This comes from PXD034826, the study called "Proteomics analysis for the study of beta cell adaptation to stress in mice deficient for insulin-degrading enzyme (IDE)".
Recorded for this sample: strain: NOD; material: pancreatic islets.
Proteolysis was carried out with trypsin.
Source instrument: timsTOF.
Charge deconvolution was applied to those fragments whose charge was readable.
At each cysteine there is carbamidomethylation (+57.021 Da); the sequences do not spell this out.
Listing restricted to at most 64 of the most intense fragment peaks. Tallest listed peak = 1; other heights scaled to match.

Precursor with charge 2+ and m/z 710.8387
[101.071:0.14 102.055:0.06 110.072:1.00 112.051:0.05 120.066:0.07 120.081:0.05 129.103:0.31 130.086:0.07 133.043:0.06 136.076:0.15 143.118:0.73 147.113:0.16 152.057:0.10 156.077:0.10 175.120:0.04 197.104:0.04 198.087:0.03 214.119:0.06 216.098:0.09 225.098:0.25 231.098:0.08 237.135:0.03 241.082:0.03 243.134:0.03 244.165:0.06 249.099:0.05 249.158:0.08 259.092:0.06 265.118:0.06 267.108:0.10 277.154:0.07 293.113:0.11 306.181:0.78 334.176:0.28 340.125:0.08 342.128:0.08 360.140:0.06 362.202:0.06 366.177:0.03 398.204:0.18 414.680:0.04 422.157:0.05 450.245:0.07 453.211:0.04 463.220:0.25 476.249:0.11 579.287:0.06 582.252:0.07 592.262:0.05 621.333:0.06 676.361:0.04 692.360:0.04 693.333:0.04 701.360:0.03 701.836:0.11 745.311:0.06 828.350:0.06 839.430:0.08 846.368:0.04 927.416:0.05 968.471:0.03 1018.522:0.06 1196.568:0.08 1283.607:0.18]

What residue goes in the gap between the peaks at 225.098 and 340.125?
The two peaks differ by 115.027; this matches aspartate (D), residue mass 115.027.

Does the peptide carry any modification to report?
The answer is no.

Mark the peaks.
y1 +K 147.113; y3 +SQ 362.202; y4 +N 476.249; y6 +TV 676.361; y7 +Y 839.430; y8 +E 968.471; y10 +DL 1196.568; y11 +S 1283.607; b2 +HS 225.098; b3 +D 340.125; b4 +L 453.211; b5 +E 582.252; b6 +Y 745.311; b7 +T 846.368; y1-H2O 129.103; y1-NH3 130.086; b7-H2O 828.350; b7-H2O^2 414.680; b8-H2O 927.416; a2 197.104; prec-H2O^2 701.836; Imm-Q 101.071; Imm-E 102.055; Imm-H 110.072; Imm-Y 136.076

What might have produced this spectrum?
HSDLEYTVNSQK
Chance of being right: 0.99
Alternative assignments: none

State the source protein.
BOS complex subunit NOMO1 (Nomo1, Q6GQT9), residues 836 to 847.

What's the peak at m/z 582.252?
The peak at m/z 582.252 is the ion b5, which here means the first 5 residues (HSDLE), charge 1+.

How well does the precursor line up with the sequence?
-0.1 ppm, based on a calculated m/z of 710.8388.